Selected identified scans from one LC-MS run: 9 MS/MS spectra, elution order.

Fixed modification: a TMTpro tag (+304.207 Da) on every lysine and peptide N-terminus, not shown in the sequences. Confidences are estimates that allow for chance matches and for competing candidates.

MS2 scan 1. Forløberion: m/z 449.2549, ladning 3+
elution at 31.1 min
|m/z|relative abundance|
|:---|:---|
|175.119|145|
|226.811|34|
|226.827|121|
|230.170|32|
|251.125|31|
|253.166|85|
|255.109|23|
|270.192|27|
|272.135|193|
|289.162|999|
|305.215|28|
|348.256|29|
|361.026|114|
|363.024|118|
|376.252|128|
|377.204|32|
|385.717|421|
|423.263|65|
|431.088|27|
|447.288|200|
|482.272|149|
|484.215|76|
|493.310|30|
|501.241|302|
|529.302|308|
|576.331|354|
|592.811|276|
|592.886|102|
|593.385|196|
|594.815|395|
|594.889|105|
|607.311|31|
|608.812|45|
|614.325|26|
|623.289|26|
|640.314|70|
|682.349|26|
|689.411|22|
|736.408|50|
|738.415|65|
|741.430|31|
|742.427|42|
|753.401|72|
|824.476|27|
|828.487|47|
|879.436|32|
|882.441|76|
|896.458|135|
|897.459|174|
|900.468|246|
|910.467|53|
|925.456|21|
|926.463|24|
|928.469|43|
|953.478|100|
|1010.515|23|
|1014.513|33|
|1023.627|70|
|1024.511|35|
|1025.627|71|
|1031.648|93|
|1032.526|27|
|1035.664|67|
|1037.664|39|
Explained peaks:
| m/z | ion |
|---|---|
| 175.119 | y1 |
| 251.125 | y4^2+ |
| 270.192 | int(IR) |
| 272.135 | y2-NH3 |
| 289.162 | y2 |
| 305.215 | tag ion |
| 348.256 | a1 |
| 376.252 | b1 |
| 377.204 | y6-NH3^2+ |
| 385.717 | y6^2+ |
| 423.263 | b5^2+ |
| 447.288 | b2 |
| 482.272 | int(IRPD) |
| 484.215 | y4-NH3 |
| 501.241 | y4 |
| 529.302 | b7^2+ |
| 576.331 | b3 |
| 640.314 | y5-NH3 |
| 689.411 | b4 |
| 753.401 | y6-NH3 |
| 828.487 | b5-NH3 |
| 882.441 | y7-NH3 |
| 953.478 | y8-NH3 |
Plausible peptides:
  AAEIRPDNR | near certain, 99%
PTMs: only the fixed ones
Calculated monoisotopic mass: 1344.7435 Da
Cleavages seen: 7 of 8
Measured neutral mass: 1344.743 Da

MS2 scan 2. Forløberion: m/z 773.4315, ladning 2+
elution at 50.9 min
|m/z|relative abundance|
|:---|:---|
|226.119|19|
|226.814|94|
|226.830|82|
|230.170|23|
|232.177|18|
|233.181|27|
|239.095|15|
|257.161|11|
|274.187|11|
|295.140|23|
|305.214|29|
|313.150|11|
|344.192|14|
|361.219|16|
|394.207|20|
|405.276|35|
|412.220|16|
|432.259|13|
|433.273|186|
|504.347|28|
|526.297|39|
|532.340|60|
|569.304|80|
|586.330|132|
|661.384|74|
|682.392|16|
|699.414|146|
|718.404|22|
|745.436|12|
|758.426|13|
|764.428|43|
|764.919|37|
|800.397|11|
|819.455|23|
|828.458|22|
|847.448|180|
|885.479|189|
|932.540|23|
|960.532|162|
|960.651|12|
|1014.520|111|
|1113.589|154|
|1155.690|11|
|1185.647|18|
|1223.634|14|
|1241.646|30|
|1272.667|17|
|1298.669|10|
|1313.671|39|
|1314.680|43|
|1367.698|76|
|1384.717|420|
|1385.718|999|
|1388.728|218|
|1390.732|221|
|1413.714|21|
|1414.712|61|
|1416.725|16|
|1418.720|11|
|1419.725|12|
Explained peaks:
| m/z | ion |
|---|---|
| 226.119 | int(PGA) |
| 257.161 | y2-NH3 |
| 274.187 | y2 |
| 305.214 | tag ion |
| 313.150 | int(PGAS) |
| 344.192 | y3-NH3 |
| 361.219 | y3 |
| 405.276 | a1 |
| 412.220 | int(PGASV) |
| 432.259 | y4 |
| 433.273 | b1 |
| 504.347 | a2 |
| 532.340 | b2 |
| 569.304 | y6-NH3 |
| 586.330 | y6 |
| 661.384 | b3 |
| 682.392 | y7-NH3 |
| 699.414 | y7 |
| 718.404 | b4 |
| 764.428 | parent-H2O^2+ |
| 764.919 | parent-NH3^2+ |
| 819.455 | a5 |
| 828.458 | y8 |
| 847.448 | b5 |
| 885.479 | y9 |
| 932.540 | a6 |
| 960.532 | b6 |
| 1014.520 | y10 |
| 1113.589 | y11 |
| 1185.647 | b9 |
| 1272.667 | b10 |
Plausible peptides:
  QVEGELPGASVR | near certain, 99%
PTMs: only the fixed ones
Calculated monoisotopic mass: 1544.8483 Da
Cleavages seen: 9 of 11
Measured neutral mass: 1544.848 Da

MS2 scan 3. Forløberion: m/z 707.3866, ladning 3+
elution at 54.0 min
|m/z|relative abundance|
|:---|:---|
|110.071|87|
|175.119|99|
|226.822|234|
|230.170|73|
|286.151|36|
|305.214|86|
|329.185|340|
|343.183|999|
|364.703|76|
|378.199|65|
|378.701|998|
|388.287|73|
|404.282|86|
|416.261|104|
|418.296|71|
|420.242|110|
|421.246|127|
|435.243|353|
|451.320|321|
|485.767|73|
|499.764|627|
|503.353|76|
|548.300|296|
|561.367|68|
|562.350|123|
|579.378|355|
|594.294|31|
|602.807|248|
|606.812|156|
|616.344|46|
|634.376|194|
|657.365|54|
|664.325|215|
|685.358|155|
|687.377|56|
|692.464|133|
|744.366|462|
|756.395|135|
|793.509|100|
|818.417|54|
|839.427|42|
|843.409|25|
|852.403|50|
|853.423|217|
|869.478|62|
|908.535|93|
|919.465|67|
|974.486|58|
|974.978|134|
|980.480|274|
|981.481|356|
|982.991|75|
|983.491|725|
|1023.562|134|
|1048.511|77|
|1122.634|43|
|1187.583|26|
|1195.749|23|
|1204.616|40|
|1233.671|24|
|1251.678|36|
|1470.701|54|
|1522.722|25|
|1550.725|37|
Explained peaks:
| m/z | ion |
|---|---|
| 110.071 | H immonium |
| 305.214 | tag ion |
| 343.183 | b4^2+ |
| 378.701 | b5^2+ |
| 420.242 | b1 |
| 435.243 | b6^2+ |
| 451.320 | y1 |
| 499.764 | b7^2+ |
| 548.300 | b3 |
| 561.367 | y2-H2O |
| 562.350 | y2-NH3 |
| 579.378 | y2 |
| 606.812 | b9^2+ |
| 657.365 | a4 |
| 664.325 | b10^2+ |
| 685.358 | b4 |
| 692.464 | y3 |
| 756.395 | b5 |
| 793.509 | y4 |
| 869.478 | b6 |
| 908.535 | y5 |
| 1023.562 | y6 |
| 1122.634 | y7 |
| 1233.671 | y8-H2O |
| 1251.678 | y8 |
Plausible peptides:
  DAGHAIEVDDTIQK | near certain, 99%
PTMs: only the fixed ones
Calculated monoisotopic mass: 2119.1406 Da
Cleavages seen: 12 of 13
Measured neutral mass: 2119.138 Da
Probably co-isolated: LSEPADRETMAAELQR/3 at m/z 707.70, with y1 175.119, y3 416.261, y5 616.344, b3 634.376, y6 687.377, y7 818.417, y8 919.465, y9 1048.511, y10 1204.616

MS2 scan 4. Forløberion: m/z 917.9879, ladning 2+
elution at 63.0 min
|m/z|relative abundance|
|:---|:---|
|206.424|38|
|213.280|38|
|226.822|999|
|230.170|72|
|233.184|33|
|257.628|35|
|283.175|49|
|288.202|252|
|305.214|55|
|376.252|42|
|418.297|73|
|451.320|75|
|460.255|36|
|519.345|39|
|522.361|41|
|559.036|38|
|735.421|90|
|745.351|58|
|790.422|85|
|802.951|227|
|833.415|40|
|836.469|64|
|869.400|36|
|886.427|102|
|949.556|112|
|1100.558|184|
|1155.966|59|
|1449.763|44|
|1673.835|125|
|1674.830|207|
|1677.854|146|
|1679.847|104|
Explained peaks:
| m/z | ion |
|---|---|
| 288.202 | y2 |
| 305.214 | tag ion |
| 418.297 | b1 |
| 460.255 | y4 |
| 519.345 | b2 |
| 735.421 | b4 |
| 836.469 | b5 |
| 869.400 | y8-NH3 |
| 886.427 | y8 |
| 949.556 | b6 |
| 1100.558 | y10 |
Plausible peptides:
  LTTDTLPAEEGDLR | near certain, 99%
PTMs: only the fixed ones
Calculated monoisotopic mass: 1833.9645 Da
Cleavages seen: 7 of 13
Measured neutral mass: 1833.961 Da

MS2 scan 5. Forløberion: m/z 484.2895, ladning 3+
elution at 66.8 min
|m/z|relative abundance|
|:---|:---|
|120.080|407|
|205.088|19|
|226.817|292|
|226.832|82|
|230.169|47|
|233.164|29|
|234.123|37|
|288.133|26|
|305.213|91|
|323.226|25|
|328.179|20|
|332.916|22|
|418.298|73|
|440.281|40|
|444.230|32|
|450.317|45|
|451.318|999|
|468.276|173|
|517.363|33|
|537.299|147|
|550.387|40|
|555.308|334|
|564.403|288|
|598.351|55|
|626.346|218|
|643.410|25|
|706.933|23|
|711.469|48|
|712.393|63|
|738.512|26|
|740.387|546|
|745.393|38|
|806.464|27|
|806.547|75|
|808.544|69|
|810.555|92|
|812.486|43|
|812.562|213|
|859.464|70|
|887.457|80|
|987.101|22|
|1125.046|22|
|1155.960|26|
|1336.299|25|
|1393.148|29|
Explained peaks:
| m/z | ion |
|---|---|
| 120.080 | F immonium |
| 305.213 | tag ion |
| 440.281 | a1 |
| 451.318 | y1 |
| 468.276 | b1 |
| 537.299 | b2-H2O |
| 555.308 | b2 |
| 564.403 | y2 |
| 598.351 | a3 |
| 626.346 | b3 |
| 711.469 | y3 |
| 712.393 | a4 |
| 740.387 | b4 |
| 859.464 | a5 |
| 887.457 | b5 |
Plausible peptides:
  YSANFLK | near certain, 99%
PTMs: only the fixed ones
Calculated monoisotopic mass: 1449.8477 Da
Cleavages seen: 6 of 6
Measured neutral mass: 1449.847 Da

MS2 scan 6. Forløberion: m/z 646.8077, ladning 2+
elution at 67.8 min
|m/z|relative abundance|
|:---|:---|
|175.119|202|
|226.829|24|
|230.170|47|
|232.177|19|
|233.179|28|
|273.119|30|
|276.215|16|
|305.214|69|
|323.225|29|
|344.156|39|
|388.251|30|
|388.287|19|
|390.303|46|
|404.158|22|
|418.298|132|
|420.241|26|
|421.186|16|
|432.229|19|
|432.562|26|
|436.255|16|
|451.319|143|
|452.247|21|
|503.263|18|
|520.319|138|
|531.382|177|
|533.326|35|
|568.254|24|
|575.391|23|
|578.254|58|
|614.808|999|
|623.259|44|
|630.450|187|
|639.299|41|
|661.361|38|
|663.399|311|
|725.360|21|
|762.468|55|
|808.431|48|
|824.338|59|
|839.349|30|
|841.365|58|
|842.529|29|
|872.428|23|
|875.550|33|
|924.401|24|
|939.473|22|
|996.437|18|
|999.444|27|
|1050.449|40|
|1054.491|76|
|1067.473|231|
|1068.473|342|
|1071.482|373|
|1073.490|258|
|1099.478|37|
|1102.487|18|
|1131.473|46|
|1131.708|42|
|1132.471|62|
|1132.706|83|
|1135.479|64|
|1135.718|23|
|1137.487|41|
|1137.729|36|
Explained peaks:
| m/z | ion |
|---|---|
| 175.119 | y1 |
| 273.119 | y2-NH3 |
| 305.214 | tag ion |
| 404.158 | y3-NH3 |
| 421.186 | y3 |
| 452.247 | b1 |
| 568.254 | y4 |
| 614.808 | parent-CH4SO^2+ |
| 661.361 | b3-CH4SO |
| 725.360 | b3 |
| 808.431 | b4-CH4SO |
| 824.338 | y6-NH3 |
| 841.365 | y6 |
| 872.428 | b4 |
| 939.473 | b5-CH4SO |
| 1054.491 | b6-CH4SO |
Plausible peptides:
  M[Oxidation]WSFMDR | very likely, 90%
PTMs: oxidation on M1
Calculated monoisotopic mass: 1291.6014 Da
Cleavages seen: 4 of 6
Measured neutral mass: 1291.601 Da

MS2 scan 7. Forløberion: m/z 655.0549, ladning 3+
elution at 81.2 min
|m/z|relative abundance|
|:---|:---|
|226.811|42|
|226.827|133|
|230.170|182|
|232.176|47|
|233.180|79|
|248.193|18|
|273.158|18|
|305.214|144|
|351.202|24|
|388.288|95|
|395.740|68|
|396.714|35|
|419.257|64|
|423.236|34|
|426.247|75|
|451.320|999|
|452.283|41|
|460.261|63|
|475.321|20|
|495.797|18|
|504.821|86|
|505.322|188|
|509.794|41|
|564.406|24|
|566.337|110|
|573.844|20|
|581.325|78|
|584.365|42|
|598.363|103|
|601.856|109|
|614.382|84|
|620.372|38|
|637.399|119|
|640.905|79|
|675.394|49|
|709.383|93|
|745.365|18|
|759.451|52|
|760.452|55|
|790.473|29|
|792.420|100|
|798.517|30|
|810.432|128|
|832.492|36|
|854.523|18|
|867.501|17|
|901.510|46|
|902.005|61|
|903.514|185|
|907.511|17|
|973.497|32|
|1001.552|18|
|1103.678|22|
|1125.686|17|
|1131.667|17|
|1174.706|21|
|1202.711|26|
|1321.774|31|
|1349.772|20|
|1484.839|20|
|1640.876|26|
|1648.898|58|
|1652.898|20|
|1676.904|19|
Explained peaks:
| m/z | ion |
|---|---|
| 305.214 | tag ion |
| 395.740 | b4^2+ |
| 451.320 | y1 |
| 460.261 | b5^2+ |
| 509.794 | b6^2+ |
| 566.337 | b7^2+ |
| 601.856 | b8^2+ |
| 614.382 | y2 |
| 675.394 | b9^2+ |
| 790.473 | b4 |
| 832.492 | y4 |
| 901.510 | b5-H2O |
| 1001.552 | b6-NH3 |
| 1103.678 | a7 |
| 1131.667 | b7 |
| 1174.706 | a8 |
| 1202.711 | b8 |
| 1321.774 | a9 |
| 1349.772 | b9 |
Plausible peptides:
  TRLDEVLAFYK | near certain, 99%
PTMs: only the fixed ones
Calculated monoisotopic mass: 1962.1435 Da
Cleavages seen: 7 of 10
Measured neutral mass: 1962.143 Da

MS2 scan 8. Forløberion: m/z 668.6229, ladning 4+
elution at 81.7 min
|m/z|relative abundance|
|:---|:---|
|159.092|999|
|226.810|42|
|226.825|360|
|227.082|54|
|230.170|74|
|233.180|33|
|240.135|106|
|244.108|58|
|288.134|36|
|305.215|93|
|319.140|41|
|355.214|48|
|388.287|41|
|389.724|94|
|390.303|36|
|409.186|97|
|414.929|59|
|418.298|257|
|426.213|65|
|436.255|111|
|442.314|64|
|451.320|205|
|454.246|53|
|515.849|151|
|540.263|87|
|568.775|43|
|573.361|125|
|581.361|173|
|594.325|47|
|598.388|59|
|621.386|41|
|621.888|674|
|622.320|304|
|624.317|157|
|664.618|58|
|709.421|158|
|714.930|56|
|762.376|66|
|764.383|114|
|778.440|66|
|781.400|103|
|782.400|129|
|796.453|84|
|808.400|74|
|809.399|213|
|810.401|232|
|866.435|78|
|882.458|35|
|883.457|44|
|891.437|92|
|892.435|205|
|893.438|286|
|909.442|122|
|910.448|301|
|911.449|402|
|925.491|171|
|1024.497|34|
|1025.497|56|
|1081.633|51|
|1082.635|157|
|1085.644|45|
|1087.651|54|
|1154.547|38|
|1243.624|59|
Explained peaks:
| m/z | ion |
|---|---|
| 159.092 | W immonium |
| 305.215 | tag ion |
| 319.140 | int(FGN) |
| 390.303 | a1 |
| 414.929 | y5^3+ |
| 418.298 | b1 |
| 442.314 | y2^2+ |
| 451.320 | y1 |
| 515.849 | y3^2+ |
| 573.361 | y4^2+ |
| 581.361 | b2 |
| 621.888 | y5^2+ |
| 709.421 | b3 |
| 714.930 | y6^2+ |
| 778.440 | b4-H2O |
| 796.453 | b4 |
| 925.491 | b5 |
| 1243.624 | b8 |
Plausible peptides:
  IYQSEFGNWPDFKK | near certain, 99%
PTMs: only the fixed ones
Calculated monoisotopic mass: 2670.4628 Da
Cleavages seen: 11 of 13
Measured neutral mass: 2670.462 Da

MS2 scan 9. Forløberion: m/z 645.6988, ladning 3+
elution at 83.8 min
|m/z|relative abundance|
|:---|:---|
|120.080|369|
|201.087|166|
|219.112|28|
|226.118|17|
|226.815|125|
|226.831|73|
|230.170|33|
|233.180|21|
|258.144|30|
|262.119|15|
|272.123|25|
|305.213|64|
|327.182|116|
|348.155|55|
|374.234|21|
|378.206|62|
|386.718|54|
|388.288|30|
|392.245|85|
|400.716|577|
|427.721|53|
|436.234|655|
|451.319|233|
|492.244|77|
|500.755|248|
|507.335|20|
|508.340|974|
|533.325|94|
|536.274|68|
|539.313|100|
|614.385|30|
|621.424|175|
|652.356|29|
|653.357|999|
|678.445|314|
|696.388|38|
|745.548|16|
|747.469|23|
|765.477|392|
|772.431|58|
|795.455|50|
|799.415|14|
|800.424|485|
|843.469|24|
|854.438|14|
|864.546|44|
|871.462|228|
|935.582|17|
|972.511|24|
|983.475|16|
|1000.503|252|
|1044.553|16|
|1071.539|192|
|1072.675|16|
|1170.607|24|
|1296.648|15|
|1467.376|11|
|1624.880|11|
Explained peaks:
| m/z | ion |
|---|---|
| 120.080 | F immonium |
| 201.087 | int(AE) |
| 219.112 | int(FA) |
| 258.144 | int(AVS) |
| 262.119 | int(FN) |
| 272.123 | int(AEA) |
| 305.213 | tag ion |
| 348.155 | int(FAE) |
| 374.234 | y5-H2O^2+ |
| 392.245 | b1 |
| 451.319 | y1 |
| 508.340 | y2 |
| 539.313 | b2 |
| 621.424 | y3 |
| 653.357 | b3 |
| 678.445 | y4 |
| 747.469 | y5-H2O |
| 765.477 | y5 |
| 772.431 | y12^2+ |
| 800.424 | b4 |
| 843.469 | a5 |
| 854.438 | b5-NH3 |
| 864.546 | y6 |
| 871.462 | b5 |
| 935.582 | y7 |
| 972.511 | a6 |
| 983.475 | b6-NH3 |
| 1000.503 | b6 |
| 1071.539 | b7 |
| 1170.607 | b8 |
| 1296.648 | b10-H2O |
Plausible peptides:
  SFNFAEAVSGIGK | near certain, 99%
PTMs: only the fixed ones
Calculated monoisotopic mass: 1934.0759 Da
Cleavages seen: 12 of 12
Measured neutral mass: 1934.075 Da

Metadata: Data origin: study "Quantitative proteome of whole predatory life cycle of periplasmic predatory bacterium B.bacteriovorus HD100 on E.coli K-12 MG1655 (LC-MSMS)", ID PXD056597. The analysed material came from Bdellovibrio bacteriovorus HD100. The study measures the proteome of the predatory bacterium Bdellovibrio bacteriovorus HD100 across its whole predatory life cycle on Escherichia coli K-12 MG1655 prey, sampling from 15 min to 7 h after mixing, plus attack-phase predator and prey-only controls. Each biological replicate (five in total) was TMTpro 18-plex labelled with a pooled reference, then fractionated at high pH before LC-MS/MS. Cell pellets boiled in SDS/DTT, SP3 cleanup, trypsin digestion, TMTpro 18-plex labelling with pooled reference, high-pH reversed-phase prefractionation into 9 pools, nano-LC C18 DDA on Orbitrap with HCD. The sample: strain: HD100 and K-12 MG1655; material: cell pellet; genotype: wild type; medium: Ca/HEPES buffer. The digest was prepared with trypsin. Data were collected on Orbitrap Fusion Lumos.